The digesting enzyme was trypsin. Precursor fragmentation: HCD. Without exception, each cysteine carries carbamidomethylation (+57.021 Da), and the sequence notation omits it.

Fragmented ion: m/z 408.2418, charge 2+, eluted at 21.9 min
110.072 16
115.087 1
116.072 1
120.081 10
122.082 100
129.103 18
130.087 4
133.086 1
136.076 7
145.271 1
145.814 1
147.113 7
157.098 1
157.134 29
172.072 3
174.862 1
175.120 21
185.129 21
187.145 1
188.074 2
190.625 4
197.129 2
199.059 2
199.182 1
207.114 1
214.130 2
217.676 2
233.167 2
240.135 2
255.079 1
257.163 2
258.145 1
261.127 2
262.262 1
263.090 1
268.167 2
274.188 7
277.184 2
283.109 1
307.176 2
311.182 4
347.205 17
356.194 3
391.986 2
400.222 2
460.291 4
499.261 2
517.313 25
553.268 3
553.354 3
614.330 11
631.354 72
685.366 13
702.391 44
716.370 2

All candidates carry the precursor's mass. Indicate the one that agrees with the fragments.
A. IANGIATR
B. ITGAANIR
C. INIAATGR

A; IANGIATR. b and y ions matched: 8 for A, 2 for B and 2 for C.

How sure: confident, 99%
Ions assigned: a2 at 157.134 | int NG at 172.072 | y1 at 175.120 | b2 at 185.129 | y6-18^2+ at 307.176 | y3 at 347.205 | b4 at 356.194 | y4 at 460.291 | y5 at 517.313 | y6-17 at 614.330 | y6 at 631.354 | y7-17 at 685.366 | y7 at 702.391